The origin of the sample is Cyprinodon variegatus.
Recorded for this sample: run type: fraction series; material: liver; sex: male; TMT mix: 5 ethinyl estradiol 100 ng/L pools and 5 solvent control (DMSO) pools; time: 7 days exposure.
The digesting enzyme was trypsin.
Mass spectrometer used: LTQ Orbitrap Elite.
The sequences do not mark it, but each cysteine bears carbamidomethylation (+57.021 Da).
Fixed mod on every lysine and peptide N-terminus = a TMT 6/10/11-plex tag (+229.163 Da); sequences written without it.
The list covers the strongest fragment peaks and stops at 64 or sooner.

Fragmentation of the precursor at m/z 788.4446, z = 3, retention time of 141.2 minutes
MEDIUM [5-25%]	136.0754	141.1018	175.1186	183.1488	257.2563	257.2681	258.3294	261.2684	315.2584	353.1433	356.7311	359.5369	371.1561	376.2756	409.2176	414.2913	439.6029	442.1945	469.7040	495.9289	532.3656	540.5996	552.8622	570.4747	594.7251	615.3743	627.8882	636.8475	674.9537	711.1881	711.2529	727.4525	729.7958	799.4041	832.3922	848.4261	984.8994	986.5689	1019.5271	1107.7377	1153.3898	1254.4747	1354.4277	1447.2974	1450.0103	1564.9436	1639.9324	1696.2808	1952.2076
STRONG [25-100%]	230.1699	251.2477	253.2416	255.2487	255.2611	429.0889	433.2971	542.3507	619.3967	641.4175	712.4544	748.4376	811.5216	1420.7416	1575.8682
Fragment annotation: {"y1 +K": 376.28, "y2 +G": 433.30, "y3 +V": 532.37, "y4 +S": 619.40, "y5 +E": 748.44, "b2 +AI": 414.29, "b3 +Q": 542.35, "b4 +V": 641.42, "b5 +A": 712.45, "b6 +V": 811.52, "internal PASD": 371.16, "internal PASDA": 442.19, "immonium Y": 136.08, "intact tag": 230.17}
Leading candidate: AIQVAVPASDAYSLESVGK
Conf.: 0.99
Modified residues: only the fixed ones
Monoisotopic mass: 2362.3150 Da
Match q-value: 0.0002
Protein: N-acyl-aromatic-L-amino acid amidohydrolase (A0A3Q2DPA8)
Protein positions: 150-168
Organism: Cyprinodon variegatus
Stretches of unproven order: A1-I2, P7-L14